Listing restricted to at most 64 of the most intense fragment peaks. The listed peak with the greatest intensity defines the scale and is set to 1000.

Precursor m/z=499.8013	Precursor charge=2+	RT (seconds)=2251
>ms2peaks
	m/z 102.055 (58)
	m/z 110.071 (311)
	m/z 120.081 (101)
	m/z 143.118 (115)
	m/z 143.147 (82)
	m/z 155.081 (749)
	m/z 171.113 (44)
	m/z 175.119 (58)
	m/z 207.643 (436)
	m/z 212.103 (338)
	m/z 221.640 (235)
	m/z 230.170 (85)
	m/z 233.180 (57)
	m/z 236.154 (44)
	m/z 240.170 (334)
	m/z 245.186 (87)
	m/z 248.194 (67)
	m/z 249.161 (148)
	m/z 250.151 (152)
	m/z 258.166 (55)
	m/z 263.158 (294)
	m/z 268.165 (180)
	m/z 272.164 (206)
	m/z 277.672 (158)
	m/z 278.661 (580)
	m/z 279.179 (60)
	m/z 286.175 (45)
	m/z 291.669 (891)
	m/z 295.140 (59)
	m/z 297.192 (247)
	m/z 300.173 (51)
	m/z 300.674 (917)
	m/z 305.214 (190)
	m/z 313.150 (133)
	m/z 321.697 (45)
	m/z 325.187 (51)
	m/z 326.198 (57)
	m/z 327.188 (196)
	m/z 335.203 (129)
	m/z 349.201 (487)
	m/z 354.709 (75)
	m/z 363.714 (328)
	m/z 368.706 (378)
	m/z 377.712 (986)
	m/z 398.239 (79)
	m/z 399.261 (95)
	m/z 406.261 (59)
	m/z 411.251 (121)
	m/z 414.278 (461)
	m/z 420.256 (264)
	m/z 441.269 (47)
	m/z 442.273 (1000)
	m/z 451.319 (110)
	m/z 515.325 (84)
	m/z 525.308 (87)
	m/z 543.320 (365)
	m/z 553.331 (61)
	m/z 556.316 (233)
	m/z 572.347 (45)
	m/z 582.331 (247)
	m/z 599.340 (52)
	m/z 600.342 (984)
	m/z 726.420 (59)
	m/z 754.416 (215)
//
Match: [+304.2071]-HTGPGIL, 0.60; else [+304.2071]-HTGPGLL, 0.30
The I/L forms fit the peaks equally well.
Peak labels for the first candidate: 110.071 [H immonium], 212.103 [int GPG], 245.186 [y2], 268.165 [int PGI], 305.214 [cleaved tag], 313.150 [int TGPG], 325.187 [int GPGI], 349.201 [b4^2], 368.706 [b5-H2O^2], 377.712 [b5^2], 399.261 [y4], 414.278 [a1], 442.273 [b1], 515.325 [a2], 525.308 [b2-H2O], 543.320 [b2], 572.347 [a3], 582.331 [b3-H2O], 600.342 [b3], 726.420 [a5], 754.416 [b5]

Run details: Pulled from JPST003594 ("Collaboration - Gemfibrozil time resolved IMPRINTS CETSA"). Sample source (organism): Homo sapiens. Recorded for this sample: strain: PC3; fraction: 7. Digestion was done with trypsin. The instrument was Q Exactive, and the fragmentation method was HCD.